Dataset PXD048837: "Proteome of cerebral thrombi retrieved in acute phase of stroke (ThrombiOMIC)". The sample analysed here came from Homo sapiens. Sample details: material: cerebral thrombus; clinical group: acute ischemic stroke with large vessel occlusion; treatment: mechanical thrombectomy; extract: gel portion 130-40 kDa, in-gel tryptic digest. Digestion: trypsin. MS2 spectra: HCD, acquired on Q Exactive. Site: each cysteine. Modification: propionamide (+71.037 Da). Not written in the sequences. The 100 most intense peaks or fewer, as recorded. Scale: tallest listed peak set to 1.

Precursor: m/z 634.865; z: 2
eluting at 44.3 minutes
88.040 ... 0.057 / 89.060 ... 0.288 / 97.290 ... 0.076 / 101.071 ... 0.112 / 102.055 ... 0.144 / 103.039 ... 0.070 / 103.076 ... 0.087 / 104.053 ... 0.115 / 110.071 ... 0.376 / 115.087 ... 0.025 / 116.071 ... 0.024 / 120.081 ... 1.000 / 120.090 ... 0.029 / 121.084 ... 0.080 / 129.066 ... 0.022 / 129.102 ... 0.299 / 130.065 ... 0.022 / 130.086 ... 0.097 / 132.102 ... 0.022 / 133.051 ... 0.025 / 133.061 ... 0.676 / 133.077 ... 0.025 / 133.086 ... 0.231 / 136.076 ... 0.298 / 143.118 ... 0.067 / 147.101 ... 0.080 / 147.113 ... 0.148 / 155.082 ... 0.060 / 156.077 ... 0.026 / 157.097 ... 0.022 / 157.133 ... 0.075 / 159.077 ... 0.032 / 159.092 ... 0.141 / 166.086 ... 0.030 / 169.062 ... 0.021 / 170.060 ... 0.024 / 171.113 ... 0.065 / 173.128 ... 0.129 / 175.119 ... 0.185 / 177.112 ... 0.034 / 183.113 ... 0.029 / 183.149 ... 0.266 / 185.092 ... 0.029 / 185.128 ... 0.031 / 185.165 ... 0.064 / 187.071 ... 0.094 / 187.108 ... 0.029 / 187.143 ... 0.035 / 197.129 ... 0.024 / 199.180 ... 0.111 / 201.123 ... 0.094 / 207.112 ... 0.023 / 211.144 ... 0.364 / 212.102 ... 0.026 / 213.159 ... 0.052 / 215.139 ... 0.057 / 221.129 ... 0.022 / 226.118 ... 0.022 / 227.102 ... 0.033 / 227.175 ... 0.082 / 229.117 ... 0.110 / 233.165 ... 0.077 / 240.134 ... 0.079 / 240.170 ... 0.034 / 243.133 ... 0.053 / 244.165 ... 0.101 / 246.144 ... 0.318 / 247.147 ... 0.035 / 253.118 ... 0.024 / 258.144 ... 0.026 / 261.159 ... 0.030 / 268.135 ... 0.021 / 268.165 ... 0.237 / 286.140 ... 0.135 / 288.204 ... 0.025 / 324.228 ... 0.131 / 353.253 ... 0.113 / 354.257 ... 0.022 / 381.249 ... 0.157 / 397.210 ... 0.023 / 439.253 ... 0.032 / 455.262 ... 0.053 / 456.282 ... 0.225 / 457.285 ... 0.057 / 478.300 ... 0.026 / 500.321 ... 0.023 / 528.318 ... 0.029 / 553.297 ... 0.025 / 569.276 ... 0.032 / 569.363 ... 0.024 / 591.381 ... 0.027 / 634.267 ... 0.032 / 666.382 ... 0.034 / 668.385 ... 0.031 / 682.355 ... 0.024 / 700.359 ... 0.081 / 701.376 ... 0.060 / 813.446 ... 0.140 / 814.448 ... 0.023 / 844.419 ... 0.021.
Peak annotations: y1 (133.06), y2 (246.14), y4 (456.28), y5 (569.36), b2 (187.07), b3 (286.14), b7 (700.36), b8 (813.45), y2-NH3 (229.12), y4-NH3 (439.25), b2-H2O (169.06), b6-H2O (569.28), b7-H2O (682.36), a1 (102.06), a2 (159.08), a3 (258.14), int. PGL (268.17), int. LIP (324.23), int. PGLI (381.25), int. PGLIP (478.30), int. PGLIPI (591.38), Imm-F (120.08), Imm-F isotope (121.08), y2 isotope (247.15), y4 isotope (457.29), b8 isotope (814.45)
Match: EGVFPGLIPILN
Confidence: 98%
PTMs: none
Molecular formula: C61H97N13O16
Calculated monoisotopic mass: 1267.7176 Da
Backbone bonds with an ion: 6 of 11
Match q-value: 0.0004
Source protein: Glutamate--cysteine ligase catalytic subunit (GCLC, P48506)
Protein positions: 528-539
Protein's organism: Homo sapiens
Neutral mass: 1267.715 Da